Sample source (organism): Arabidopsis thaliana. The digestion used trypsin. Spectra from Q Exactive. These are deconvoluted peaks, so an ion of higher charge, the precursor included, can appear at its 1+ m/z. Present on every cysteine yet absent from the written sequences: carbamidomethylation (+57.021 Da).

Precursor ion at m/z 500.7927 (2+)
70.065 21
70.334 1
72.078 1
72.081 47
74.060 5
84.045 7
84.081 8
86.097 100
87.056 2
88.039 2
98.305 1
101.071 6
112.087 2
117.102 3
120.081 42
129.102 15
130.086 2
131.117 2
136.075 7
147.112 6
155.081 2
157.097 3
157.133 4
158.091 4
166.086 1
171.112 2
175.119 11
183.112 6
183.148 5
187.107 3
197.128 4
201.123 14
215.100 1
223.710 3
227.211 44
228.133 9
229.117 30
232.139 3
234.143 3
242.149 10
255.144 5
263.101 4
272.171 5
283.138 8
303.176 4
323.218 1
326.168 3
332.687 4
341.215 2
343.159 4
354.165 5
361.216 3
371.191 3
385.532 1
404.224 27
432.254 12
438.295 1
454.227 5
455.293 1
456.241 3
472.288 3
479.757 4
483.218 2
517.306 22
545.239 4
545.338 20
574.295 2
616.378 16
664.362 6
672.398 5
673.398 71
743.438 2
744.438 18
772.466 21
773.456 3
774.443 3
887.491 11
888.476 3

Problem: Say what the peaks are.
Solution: 175.119 [y1 +R]; 361.216 [y3 +SV]; 432.254 [y4 +A]; 545.338 [y5 +I]; 616.378 [y6 +A]; 673.398 [y7 +G]; 772.466 [y8 +V]; 887.491 [y9 +D]; 229.117 [b2 +ID]; 456.241 [b5 +VGA]; 158.091 [y1-NH3]; 201.123 [a2]; 129.102 [int. VG-CO]; 157.097 [int. VG]; 187.107 [int. SV]; 215.100 [int. DV]; 228.133 [int. VGA]; 242.149 [int. GAI]; 341.215 [int. VGAI]; 343.159 [int. DVGA]; 72.081 [immonium V]; 86.097 [immonium L/I]; 88.039 [immonium D]; 112.087 [immonium R-NH3]

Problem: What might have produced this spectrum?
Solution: IDVGAIASVR
Confidence in the match: confident

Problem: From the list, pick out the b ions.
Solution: b2 and b5.

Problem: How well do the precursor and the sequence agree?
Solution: Against the calculated m/z of 500.7929, the error is -0.4 ppm.